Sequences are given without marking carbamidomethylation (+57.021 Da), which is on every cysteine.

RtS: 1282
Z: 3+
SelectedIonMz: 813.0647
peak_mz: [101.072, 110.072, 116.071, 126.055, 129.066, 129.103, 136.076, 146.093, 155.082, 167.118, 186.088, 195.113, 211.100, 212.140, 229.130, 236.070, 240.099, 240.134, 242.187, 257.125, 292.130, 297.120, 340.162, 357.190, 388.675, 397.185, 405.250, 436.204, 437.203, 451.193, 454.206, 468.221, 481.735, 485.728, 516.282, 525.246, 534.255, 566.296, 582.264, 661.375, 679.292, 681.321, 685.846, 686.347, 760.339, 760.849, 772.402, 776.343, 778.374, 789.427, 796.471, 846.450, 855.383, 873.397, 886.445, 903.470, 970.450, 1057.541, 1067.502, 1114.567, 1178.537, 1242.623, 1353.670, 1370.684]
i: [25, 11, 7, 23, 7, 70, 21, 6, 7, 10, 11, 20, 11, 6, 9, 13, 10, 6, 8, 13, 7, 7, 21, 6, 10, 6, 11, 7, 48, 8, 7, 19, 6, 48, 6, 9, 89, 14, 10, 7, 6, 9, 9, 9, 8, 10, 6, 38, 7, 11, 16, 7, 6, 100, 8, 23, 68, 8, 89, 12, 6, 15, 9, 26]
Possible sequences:
1) KLYQQQGGPGGQQPPPPGGEKDSS, 99%
PTMs: none
Elemental formula: C104H161N31O37
Mass error: +2.2 ppm
Backbone bonds with an ion: 14 of 23
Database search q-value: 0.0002
Order not shown by the fragments: K1-L2, P9-G10, G18-E20, K21-S24
Fragment assignments: 873.397 (y9), 534.255 (y11^2+), 1067.502 (y11), 970.450 (y10), 485.728 (y10^2+), 437.203 (y9^2+), 776.343 (y8), 1370.684 (b13), 101.072 (immonium Q), 903.470 (b8), 340.162 (int(QGGP)), 136.076 (immonium Y), 195.113 (int(PP)), 468.221 (int(PGGQQ)), 1242.623 (b12), 566.296 (int(PPGGEK)), 257.125 (int(QQ)), 1114.567 (b11), 186.088 (int(QG)), 789.427 (b6), 405.250 (b3), 167.118 (int(PP-28)), 388.675 (y8^2+), 686.347 (b13^2+ isotope), 525.246 (y11-18^2+), 1353.670 (b13-17), 229.130 (int(QQ-28)), 685.846 (b13^2+), 242.187 (b2), 1057.541 (b10), 886.445 (b8-17), 292.130 (int(YQ)), 846.450 (b7), 155.082 (int(GP)), 436.204 (y4), 1178.537 (y12-17), 679.292 (y7), 772.402 (b6-17), 855.383 (y9-18), 516.282 (b4-17)

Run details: Origin (species): Macrostomum lignano. Conditions of this sample: strain: DV1; material: tail tissue; extract: deglycosylated. The peptides result from digestion with Lys-N. The spectra come from Q Exactive, and fragmentation was by HCD.